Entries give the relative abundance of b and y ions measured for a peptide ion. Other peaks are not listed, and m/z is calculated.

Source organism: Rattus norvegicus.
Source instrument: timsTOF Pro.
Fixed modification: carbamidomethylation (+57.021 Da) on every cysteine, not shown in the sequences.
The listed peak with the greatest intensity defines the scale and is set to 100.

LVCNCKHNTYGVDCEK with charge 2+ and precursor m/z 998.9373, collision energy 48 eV
x: 436.186; y: 44; ion: y3 | x: 551.213; y: 45; ion: y4 | x: 647.264; y: 100; ion: b5 | x: 650.281; y: 31; ion: y5 | x: 707.303; y: 59; ion: y6 | x: 775.359; y: 68; ion: b6
x: 870.366; y: 44; ion: y7 | x: 971.414; y: 67; ion: y8 | x: 1085.457; y: 47; ion: y9 | x: 1127.508; y: 10; ion: b9 | x: 1222.516; y: 22; ion: y10 | x: 1446.662; y: 34; ion: b12
x: 1510.641; y: 9; ion: y12

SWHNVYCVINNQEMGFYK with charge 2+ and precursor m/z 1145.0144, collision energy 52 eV
x: 310.176; y: 10; ion: y2 | x: 411.178; y: 29; ion: b3 | x: 457.245; y: 27; ion: y3 | x: 514.266; y: 32; ion: y4 | x: 525.220; y: 23; ion: b4 | x: 624.289; y: 64; ion: b5
x: 645.307; y: 23; ion: y5 | x: 774.349; y: 3; ion: y6 | x: 787.352; y: 23; ion: b6 | x: 902.408; y: 16; ion: y7 | x: 947.383; y: 8; ion: b7 | x: 1016.451; y: 13; ion: y8
x: 1046.451; y: 100; ion: b8 | x: 1130.494; y: 3; ion: y9 | x: 1159.535; y: 20; ion: b9 | x: 1243.578; y: 13; ion: y10 | x: 1273.578; y: 12; ion: b10 | x: 1502.677; y: 16; ion: y12

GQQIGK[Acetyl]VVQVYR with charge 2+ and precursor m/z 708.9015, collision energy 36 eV
x: 314.146; y: 78; ion: b3 | x: 338.182; y: 51; ion: y2 | x: 427.230; y: 51; ion: b4 | x: 437.251; y: 32; ion: y3 | x: 484.251; y: 46; ion: b5 | x: 565.309; y: 59; ion: y4
x: 654.357; y: 44; ion: b6 | x: 664.378; y: 100; ion: y5 | x: 753.425; y: 34; ion: b7 | x: 763.446; y: 80; ion: y6 | x: 852.494; y: 68; ion: b8 | x: 933.552; y: 63; ion: y7
x: 980.552; y: 7; ion: b9 | x: 990.573; y: 88; ion: y8 | x: 1079.621; y: 13; ion: b10 | x: 1103.657; y: 35; ion: y9 | x: 1231.716; y: 57; ion: y10 | x: 1242.684; y: 27; ion: b11

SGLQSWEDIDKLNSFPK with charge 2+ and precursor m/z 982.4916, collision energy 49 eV
x: 386.203; y: 66; ion: b4 | x: 473.235; y: 99; ion: b5 | x: 659.315; y: 100; ion: b6 | x: 833.488; y: 72; ion: y7 | x: 903.384; y: 30; ion: b8 | x: 948.515; y: 54; ion: y8
x: 1176.626; y: 48; ion: y10 | x: 1305.668; y: 27; ion: y11

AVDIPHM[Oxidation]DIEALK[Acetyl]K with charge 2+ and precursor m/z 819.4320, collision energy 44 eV
x: 286.140; y: 62; ion: b3 | x: 317.218; y: 100; ion: y2 | x: 399.224; y: 17; ion: b4 | x: 430.302; y: 20; ion: y3 | x: 496.277; y: 38; ion: b5 | x: 501.340; y: 19; ion: y4
x: 630.382; y: 27; ion: y5 | x: 633.336; y: 36; ion: b6 | x: 743.466; y: 27; ion: y6 | x: 858.493; y: 24; ion: y7 | x: 895.398; y: 45; ion: b8 | x: 1005.529; y: 43; ion: y8
x: 1008.482; y: 22; ion: b9 | x: 1137.525; y: 28; ion: b10 | x: 1142.587; y: 24; ion: y9 | x: 1208.562; y: 15; ion: b11 | x: 1239.640; y: 22; ion: y10 | x: 1321.646; y: 26; ion: b12
x: 1491.751; y: 20; ion: b13

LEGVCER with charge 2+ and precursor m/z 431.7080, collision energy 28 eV
x: 243.134; y: 23; ion: b2 | x: 304.162; y: 13; ion: y2 | x: 464.192; y: 43; ion: y3 | x: 563.261; y: 26; ion: y4 | x: 620.282; y: 100; ion: y5 | x: 749.325; y: 54; ion: y6

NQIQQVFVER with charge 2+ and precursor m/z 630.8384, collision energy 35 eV
x: 356.193; y: 70; ion: b3 | x: 403.230; y: 85; ion: y3 | x: 550.298; y: 41; ion: y4 | x: 649.367; y: 100; ion: y5 | x: 711.378; y: 41; ion: b6 | x: 777.425; y: 45; ion: y6
x: 905.484; y: 32; ion: y7 | x: 1018.568; y: 53; ion: y8 | x: 1146.627; y: 23; ion: y9

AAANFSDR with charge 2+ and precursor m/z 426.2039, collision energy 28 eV
x: 290.146; y: 51; ion: y2 | x: 377.178; y: 11; ion: y3 | x: 524.246; y: 54; ion: y4 | x: 638.289; y: 97; ion: y5 | x: 677.289; y: 47; ion: b7 | x: 709.326; y: 100; ion: y6
x: 780.363; y: 44; ion: y7

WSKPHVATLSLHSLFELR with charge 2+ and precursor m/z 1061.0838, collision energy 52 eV
x: 402.214; y: 100; ion: b3 | x: 636.325; y: 45; ion: b5 | x: 735.394; y: 40; ion: b6 | x: 806.431; y: 89; ion: b7 | x: 1020.562; y: 34; ion: b9 | x: 1101.605; y: 54; ion: y9
x: 1220.679; y: 85; ion: b11 | x: 1386.774; y: 12; ion: y12 | x: 1485.842; y: 40; ion: y13